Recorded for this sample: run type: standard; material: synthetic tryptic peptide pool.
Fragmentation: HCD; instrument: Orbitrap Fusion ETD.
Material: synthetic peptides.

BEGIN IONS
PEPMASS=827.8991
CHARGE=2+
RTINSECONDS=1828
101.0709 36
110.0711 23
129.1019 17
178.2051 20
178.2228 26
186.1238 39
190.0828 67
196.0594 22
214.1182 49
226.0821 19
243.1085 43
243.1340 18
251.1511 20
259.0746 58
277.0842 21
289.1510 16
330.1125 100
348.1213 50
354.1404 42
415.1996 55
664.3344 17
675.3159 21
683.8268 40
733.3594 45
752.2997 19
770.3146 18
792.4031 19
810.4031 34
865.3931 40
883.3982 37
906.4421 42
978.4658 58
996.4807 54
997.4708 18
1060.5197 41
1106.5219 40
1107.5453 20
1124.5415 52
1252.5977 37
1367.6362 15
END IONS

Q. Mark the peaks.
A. 190.08 -> y2, 289.15 -> y3, 277.08 -> b2, 348.12 -> b3, 770.31 -> b7, 883.40 -> b8, 996.48 -> b9, 1124.54 -> b10, 1252.60 -> b11, 683.83 -> b12^2, 733.36 -> b13^2, 259.07 -> b2-18, 330.11 -> b3-18, 752.30 -> b7-18, 865.39 -> b8-18, 978.47 -> b9-18, 1106.52 -> b10-18, 675.32 -> b12-17^2, 186.12 -> internal NV-28, 214.12 -> internal NV, 243.11 -> internal QN, 251.15 -> internal HI, 101.07 -> Imm-Q, 110.07 -> Imm-H, 997.47 -> b9 13C

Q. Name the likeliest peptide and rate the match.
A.
- EM[+15.9949]AIGDHILQQNVNG	99%

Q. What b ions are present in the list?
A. b2, b3, b7, b8, b9, b10, b11, b12 and b13.

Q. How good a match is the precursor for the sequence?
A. The mass error is +3.4 ppm, as the calculated m/z is 827.8963.

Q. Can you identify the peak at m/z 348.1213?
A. Ion b3 is the peak at m/z 348.1213: the first 3 residues (EMA), charge 1+.

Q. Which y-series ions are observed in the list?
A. y2 and y3.